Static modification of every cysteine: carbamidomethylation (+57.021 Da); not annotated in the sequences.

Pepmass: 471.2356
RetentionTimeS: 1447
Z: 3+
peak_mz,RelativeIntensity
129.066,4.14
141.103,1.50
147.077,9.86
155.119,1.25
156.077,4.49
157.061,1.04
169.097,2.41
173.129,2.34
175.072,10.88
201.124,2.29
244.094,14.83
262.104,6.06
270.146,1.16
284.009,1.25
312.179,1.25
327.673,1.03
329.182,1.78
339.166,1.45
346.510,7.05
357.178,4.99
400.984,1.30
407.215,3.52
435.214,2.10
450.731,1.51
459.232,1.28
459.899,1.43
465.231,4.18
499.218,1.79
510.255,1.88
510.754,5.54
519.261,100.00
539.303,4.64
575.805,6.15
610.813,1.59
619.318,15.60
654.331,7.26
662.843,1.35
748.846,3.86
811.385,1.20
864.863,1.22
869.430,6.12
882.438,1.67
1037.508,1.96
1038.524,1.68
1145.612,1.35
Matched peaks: 519.261 [y9 2+]; 619.318 [y11 2+]; 244.094 [b3-H2O]; 175.072 [b2]; 147.077 [a2]; 654.331 [y5]; 575.805 [y10 2+]; 869.430 [y7]; 262.104 [b3]; 510.754 [y9-NH3 2+]; 357.178 [b4-H2O]; 539.303 [y4]; 156.077 [y1]; 465.231 [p-H2O 3+]; 169.097 [internal-PA]; 173.129 [internal-SL-CO]; 201.124 [internal-SL]; 435.214 [y7 2+]; 1037.508 [y9]; 510.255 [y9-H2O 2+]; 499.218 [internal-PASQN[Deamidated]]; 610.813 [y11-NH3 2+]; 141.103 [internal-PA-CO]; 662.843 [y12 2+]; 312.179 [y2]; 157.061 [b2-H2O]; 327.673 [y5 2+]
Proposed peptide: SSSLPASQN[Deamidated]NLRH (0.95)
Modified residues: deamidation on N9
Molecular formula: C57H94N20O22
Monoisotopic mass: 1410.6852 Da
Precursor mass error: -0.1 ppm
Backbone bonds with an ion: 9 of 12
Organism: Homo sapiens
Neutral mass: 1410.685 Da
Order taken from the database: P5-A6, S7-Q8, N10-L11

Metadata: Taxon: Homo sapiens. MS/MS fragmentation: HCD.